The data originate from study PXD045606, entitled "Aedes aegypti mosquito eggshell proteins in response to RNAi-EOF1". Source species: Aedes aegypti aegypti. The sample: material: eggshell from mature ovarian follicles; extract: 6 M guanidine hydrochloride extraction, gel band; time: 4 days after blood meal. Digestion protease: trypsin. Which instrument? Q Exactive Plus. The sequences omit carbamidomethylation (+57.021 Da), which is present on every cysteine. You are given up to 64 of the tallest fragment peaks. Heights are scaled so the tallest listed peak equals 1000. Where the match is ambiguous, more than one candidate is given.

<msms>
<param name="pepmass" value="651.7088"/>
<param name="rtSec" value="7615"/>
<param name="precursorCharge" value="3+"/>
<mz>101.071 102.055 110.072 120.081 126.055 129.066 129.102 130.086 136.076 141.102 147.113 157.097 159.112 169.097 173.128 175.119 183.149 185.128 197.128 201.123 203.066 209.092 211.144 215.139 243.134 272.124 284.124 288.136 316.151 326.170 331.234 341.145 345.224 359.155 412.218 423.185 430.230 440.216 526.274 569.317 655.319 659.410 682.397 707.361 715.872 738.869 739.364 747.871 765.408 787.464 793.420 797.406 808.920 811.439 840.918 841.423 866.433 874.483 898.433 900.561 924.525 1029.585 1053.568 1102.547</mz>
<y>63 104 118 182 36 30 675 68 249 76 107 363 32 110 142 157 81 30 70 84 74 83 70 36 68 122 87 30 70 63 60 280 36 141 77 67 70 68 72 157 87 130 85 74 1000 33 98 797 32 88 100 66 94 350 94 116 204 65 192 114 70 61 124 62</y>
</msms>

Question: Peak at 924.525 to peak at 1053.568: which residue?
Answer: Here the gap is 129.043, a match for glutamate (E) with its residue mass of 129.043.

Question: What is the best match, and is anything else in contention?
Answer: {"RNVQALEIELQSQLALK": 0.99}

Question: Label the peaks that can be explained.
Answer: imm Q = 101.071; imm E = 102.055; y1-H2O = 129.102; y1-NH3 = 130.086; y1 = 147.113; y3 = 331.234; b5 = 569.317; y6 = 659.410; b6 = 682.397; y7 = 787.464; b7-H2O = 793.420; b7 = 811.439; y8 = 900.561; b8 = 924.525; y9 = 1029.585; b9 = 1053.568